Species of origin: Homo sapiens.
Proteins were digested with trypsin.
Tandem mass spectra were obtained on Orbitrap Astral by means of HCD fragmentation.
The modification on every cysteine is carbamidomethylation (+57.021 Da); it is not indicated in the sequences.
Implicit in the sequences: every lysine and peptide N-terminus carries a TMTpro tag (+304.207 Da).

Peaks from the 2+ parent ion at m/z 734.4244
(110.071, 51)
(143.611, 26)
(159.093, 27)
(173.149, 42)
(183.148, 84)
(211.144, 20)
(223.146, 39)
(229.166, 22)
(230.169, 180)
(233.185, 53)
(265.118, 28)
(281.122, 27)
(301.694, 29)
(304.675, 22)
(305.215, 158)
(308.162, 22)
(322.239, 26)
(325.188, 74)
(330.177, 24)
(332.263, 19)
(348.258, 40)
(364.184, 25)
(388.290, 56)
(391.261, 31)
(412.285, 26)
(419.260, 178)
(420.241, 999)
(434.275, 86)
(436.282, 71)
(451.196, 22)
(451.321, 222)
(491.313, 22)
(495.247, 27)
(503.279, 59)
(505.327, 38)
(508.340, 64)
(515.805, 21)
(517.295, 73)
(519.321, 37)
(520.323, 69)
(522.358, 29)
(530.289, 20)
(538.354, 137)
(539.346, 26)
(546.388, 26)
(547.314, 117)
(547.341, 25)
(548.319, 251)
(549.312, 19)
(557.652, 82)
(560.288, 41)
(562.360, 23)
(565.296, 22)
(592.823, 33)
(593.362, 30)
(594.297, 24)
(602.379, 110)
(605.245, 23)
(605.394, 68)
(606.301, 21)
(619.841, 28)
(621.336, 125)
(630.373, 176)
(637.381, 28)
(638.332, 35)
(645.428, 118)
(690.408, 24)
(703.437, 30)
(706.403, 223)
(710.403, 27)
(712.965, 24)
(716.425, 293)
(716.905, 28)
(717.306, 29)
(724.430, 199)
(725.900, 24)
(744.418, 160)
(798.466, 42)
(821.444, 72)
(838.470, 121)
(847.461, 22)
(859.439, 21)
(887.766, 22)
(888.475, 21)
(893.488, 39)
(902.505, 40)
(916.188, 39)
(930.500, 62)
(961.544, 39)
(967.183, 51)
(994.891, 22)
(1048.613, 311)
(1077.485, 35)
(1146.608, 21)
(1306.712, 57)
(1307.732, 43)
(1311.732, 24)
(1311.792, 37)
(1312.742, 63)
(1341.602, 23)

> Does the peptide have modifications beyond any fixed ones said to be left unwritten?
No modifications to list.

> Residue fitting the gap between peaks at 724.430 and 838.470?
With a residue mass of 114.043, asparagine (N) matches the gap of 114.040.

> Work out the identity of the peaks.
* 451.321 = y1 +K
* 538.354 = y2 +S
* 724.430 = y3 +W
* 838.470 = y4 +N
* 1048.613 = y6 +PL
* 420.241 = b1 +D
* 517.295 = b2 +P
* 630.373 = b3 +L
* 744.418 = b4 +N
* 930.500 = b5 +W
* 821.444 = y4-NH3
* 515.805 = y6-H2O^2
* 602.379 = a3
* 716.425 = a4
* 902.505 = a5
* 325.188 = internal PLN
* 159.093 = immonium W
* 305.215 = cleaved tag

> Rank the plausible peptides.
1) DPLNWSK [0.99]

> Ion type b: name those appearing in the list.
b1, b2, b3, b4 and b5.